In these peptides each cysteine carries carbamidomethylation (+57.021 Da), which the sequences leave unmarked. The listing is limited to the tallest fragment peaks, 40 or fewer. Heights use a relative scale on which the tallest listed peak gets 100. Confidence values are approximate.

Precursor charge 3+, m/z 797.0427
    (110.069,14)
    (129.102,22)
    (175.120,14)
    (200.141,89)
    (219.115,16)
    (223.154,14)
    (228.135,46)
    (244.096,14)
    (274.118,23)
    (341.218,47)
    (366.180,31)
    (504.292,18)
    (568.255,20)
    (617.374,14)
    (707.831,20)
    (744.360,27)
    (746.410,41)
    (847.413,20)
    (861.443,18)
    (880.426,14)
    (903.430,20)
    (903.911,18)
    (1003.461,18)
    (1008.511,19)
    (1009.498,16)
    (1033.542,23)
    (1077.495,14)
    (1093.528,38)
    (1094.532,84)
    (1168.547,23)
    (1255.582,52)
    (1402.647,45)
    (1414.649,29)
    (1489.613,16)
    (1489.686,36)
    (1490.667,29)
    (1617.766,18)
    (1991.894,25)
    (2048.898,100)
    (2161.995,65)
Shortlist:
1. NLIGGESTGASFSCFDEINSRK (firm, 99%)
Modified residues: only the fixed ones
Calculated monoisotopic mass: 2388.1016 Da
Explained intensity: 56%
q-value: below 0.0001
Stretches of unproven order: N1-L2, G5-A10, N19-K22
Identified fragments: 129.102 -> y1-H2O | 200.141 -> a2 | 228.135 -> b2 | 244.096 -> int. GGE | 341.218 -> b3 | 504.292 -> y4 | 617.374 -> y5 | 746.410 -> y6 | 861.443 -> y7 | 1008.511 -> y8 | 1168.547 -> y9 | 1255.582 -> y10 | 1402.647 -> y11 | 1489.686 -> y12 | 1991.894 -> y18 | 2048.898 -> y19 | 2161.995 -> y20

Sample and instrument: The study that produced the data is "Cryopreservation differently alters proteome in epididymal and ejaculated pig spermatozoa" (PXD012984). This sample is of Sus scrofa domesticus origin. For digestion, trypsin was used. The mass spectrometer used for acquisition was TripleTOF 5600.